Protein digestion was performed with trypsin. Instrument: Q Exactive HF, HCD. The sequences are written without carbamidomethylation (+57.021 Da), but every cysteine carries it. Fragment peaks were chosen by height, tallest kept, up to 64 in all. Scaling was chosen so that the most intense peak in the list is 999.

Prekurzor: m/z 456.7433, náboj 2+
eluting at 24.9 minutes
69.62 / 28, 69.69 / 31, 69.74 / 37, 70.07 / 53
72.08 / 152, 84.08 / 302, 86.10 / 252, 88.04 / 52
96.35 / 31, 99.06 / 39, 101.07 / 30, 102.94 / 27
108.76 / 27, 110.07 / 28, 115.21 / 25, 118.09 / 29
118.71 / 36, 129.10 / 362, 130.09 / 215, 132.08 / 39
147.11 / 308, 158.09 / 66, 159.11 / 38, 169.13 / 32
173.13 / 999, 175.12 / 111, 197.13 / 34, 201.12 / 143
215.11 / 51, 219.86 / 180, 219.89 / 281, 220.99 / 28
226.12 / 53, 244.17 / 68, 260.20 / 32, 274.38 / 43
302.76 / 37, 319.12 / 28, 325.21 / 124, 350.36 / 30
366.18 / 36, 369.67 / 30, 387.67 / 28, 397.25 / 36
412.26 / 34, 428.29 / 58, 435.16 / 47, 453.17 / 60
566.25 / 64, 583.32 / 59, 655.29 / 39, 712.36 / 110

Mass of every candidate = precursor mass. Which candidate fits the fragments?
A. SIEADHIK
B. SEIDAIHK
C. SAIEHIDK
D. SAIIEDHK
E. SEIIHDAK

A = SIEADHIK. Ion matches (b and y): 6 for A, 3 for B, 1 for C, 1 for D and 2 for E.

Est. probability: 0.99
Explained peaks: 84.08 imm K-NH3; 86.10 imm L/I; 88.04 imm D; 110.07 imm H; 129.10 y1-H2O+; 130.09 y1-NH3+; 147.11 y1+; 173.13 a2+; 201.12 b2+; 260.20 y2+; 366.18 internal-DHI; 397.25 y3+; 453.17 internal-EADH; 583.32 y5+; 712.36 y6+